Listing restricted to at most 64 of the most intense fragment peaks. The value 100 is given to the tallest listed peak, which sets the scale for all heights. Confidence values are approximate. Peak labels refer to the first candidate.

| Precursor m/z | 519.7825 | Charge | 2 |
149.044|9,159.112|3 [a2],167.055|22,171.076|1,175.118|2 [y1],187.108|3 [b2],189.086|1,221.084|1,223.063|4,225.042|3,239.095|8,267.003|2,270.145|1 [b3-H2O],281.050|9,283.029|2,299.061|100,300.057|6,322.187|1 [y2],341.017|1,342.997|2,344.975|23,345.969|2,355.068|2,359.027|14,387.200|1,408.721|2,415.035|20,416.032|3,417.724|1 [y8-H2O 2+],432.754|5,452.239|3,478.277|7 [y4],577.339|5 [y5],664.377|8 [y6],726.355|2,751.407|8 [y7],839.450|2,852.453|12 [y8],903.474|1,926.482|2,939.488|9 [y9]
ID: VSTSSVGVFR
Est. probability: 0.99
PTMs: none | Elemental formula: C45H75N13O15 | Calculated monoisotopic mass: 1037.5506 Da | Precursor mass error: -0.1 ppm | Precursor neutral mass: 1037.550 Da

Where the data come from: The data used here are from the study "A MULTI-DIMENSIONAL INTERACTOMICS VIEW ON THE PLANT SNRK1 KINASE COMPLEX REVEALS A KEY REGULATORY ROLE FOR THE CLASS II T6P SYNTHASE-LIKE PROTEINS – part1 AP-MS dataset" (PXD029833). Sampled organism(s): Arabidopsis thaliana. Digestion protease: trypsin.